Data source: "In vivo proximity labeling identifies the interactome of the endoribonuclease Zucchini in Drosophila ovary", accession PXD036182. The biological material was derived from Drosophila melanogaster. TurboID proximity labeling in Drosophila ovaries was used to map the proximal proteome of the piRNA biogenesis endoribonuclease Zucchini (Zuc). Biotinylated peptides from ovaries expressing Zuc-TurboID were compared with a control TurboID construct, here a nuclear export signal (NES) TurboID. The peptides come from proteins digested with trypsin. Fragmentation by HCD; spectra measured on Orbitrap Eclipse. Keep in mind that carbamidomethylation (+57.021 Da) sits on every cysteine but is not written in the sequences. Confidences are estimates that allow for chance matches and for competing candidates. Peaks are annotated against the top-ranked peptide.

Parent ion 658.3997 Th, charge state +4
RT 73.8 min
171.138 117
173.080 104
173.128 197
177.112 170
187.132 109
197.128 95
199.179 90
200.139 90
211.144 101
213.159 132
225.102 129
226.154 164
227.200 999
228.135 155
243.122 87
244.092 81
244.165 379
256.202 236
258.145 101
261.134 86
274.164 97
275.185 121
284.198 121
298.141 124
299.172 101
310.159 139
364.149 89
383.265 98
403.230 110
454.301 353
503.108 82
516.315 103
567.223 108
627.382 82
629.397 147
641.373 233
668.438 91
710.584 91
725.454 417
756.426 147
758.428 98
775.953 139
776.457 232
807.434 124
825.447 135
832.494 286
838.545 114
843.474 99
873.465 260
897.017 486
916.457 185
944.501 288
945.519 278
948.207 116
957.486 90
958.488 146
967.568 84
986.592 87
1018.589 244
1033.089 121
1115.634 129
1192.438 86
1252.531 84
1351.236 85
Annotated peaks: 244.165 [y2 +PK], 454.301 [y4 +PL], 284.198 [y5^2 +I], 668.438 [y6 +T], 725.454 [y7 +G], 838.545 [y8 +I], 807.434 [b7], 775.953 [b13^2], 832.494 [b14^2 +I], 897.017 [b15^2 +E], 226.154 [y2-H2O], 403.230 [b3-NH3], 299.172 [int(AQV)], 776.457 [b13^2 isotope]
Assignment: YKKSTAQVVLRYLIEIGTIPLPK, 90%
Modifications: none | Chemical formula: C124H208N30O32 | Matched intensity: 30% | Order not fixed by the main ion series: Y1-Q7, V8-L13, P20-L21, P22-K23
Likely also present: NIKTVAECLADELINAAK, 3+, precursor 658.35. Ions: 228.135 [b2], 516.315 [y5], 627.382 [b6], 629.397 [y6], 756.426 [b7], 873.465 [y8], 916.457 [b8], 944.501 [y9]